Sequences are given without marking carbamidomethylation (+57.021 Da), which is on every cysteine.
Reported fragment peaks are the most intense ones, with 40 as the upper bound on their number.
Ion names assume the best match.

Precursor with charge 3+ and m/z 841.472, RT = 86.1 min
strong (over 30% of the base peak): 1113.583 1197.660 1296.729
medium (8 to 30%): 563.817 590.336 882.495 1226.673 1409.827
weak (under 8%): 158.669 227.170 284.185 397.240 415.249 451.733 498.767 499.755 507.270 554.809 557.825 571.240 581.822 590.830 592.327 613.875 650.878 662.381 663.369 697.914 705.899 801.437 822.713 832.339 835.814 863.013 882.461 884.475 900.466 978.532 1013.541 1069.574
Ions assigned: no ion series assigned
Peptide: unknown

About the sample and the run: Protease: trypsin.